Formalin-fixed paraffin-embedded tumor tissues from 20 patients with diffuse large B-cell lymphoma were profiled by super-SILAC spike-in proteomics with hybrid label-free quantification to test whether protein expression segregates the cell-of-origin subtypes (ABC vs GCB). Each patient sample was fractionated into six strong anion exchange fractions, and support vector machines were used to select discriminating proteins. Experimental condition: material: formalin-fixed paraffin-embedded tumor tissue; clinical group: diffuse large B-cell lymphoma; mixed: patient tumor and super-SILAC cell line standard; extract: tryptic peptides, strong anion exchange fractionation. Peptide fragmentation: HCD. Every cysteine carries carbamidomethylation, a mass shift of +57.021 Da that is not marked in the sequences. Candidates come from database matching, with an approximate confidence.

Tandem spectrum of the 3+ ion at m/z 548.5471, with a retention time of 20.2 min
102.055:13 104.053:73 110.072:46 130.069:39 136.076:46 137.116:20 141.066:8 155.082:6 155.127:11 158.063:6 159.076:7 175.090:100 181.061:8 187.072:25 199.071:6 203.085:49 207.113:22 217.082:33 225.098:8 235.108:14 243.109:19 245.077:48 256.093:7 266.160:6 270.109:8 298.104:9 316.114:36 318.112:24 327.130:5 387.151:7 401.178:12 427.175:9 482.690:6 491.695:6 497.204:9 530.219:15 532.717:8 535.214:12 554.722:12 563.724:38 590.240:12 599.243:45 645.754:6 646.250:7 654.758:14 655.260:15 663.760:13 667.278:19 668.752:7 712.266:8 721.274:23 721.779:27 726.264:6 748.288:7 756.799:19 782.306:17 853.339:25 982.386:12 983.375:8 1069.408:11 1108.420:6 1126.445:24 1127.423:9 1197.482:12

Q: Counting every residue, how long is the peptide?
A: Its length is 16 residues.

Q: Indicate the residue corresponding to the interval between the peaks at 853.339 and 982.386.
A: The gap equals 129.047 and corresponds to glutamate (E), which has a residue mass of 129.043.

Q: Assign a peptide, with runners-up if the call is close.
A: MADEAGSEADHEGTHS
Certainty: firm, 99%
Not ruled out: n/a

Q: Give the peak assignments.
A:
243.11 → y2
401.18 → y4
530.22 → y5
667.28 → y6
782.31 → y7
853.34 → y8
427.18 → y8²⁺
982.39 → y9
491.70 → y9²⁺
1069.41 → y10
535.21 → y10²⁺
1126.45 → y11
563.72 → y11²⁺
1197.48 → y12
599.24 → y12²⁺
663.76 → y13²⁺
721.27 → y14²⁺
756.80 → y15²⁺
203.09 → b2
318.11 → b3
225.10 → y2-H2O
482.69 → y9-H2O²⁺
1108.42 → y11-H2O
554.72 → y11-H2O²⁺
590.24 → y12-H2O²⁺
654.76 → y13-H2O²⁺
712.27 → y14-H2O²⁺
175.09 → a2
141.07 → int GT-H2O
159.08 → int GT
187.07 → int AD
199.07 → int SE-H2O
217.08 → int SE
245.08 → int DE
298.10 → int ADE-H2O
316.11 → int ADE
387.15 → int ADEA
102.06 → imm. E
104.05 → imm. M
110.07 → imm. H
655.26 → y13-H2O²⁺ M+1
721.78 → y14²⁺ M+1

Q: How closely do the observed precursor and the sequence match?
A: The deviation from the calculated m/z of 548.5461 is +1.8 ppm.

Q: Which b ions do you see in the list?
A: b2 and b3.

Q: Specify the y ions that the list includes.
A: y2, y4, y5, y6, y7, y8, y9, y10, y11, y12, y13, y14 and y15.

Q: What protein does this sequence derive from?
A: Fibrinogen alpha chain (FGA, P02671), residues 603 to 618.